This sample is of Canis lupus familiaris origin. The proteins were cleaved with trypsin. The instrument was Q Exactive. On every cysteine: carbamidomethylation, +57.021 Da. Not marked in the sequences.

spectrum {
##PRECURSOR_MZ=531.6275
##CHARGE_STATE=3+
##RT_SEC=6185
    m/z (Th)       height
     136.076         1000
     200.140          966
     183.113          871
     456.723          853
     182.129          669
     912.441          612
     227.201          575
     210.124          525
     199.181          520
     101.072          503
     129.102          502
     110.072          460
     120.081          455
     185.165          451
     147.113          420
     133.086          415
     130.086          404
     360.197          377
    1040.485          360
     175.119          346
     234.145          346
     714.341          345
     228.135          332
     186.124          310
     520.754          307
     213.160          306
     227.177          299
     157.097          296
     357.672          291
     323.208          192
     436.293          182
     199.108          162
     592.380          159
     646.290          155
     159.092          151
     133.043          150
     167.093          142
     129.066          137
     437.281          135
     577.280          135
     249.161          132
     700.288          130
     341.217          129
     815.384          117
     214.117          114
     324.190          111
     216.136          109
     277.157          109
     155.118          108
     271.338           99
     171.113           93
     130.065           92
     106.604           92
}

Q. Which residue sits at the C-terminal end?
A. The residue is lysine (K).

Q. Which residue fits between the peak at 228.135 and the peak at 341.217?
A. The spacing of 113.082 matches leucine or isoleucine (L/I), whose residue mass is 113.084.

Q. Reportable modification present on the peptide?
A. None to report.

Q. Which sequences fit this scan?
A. QVLLVGAPTHDEVSK
Confidence: firm
Not ruled out: none in contention

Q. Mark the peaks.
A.
m/z 101.072: a(1)
m/z 110.072: Imm-H
m/z 129.066: GA internal
m/z 129.102: y(1)-H2O
m/z 130.086: y(1)-NH3
m/z 147.113: y(1)
m/z 157.097: VG internal
m/z 171.113: PT-CO internal
m/z 185.165: VL-CO internal
m/z 199.108: PT internal
m/z 199.181: LL-CO internal
m/z 200.140: a(2)
m/z 210.124: b(2)-H2O
m/z 213.160: VL internal
m/z 216.136: y(2)-H2O
m/z 227.177: LL internal
m/z 228.135: b(2)
m/z 234.145: y(2)
m/z 323.208: b(3)-H2O
m/z 324.190: b(3)-NH3
m/z 341.217: b(3)
m/z 357.672: y(6)(2+)
m/z 436.293: b(4)-H2O
m/z 437.281: b(4)-NH3
m/z 456.723: y(8)(2+)
m/z 520.754: y(10)(2+)
m/z 577.280: y(5)
m/z 592.380: b(6)-H2O
m/z 714.341: y(6)
m/z 815.384: y(7)
m/z 912.441: y(8)
m/z 1040.485: y(10)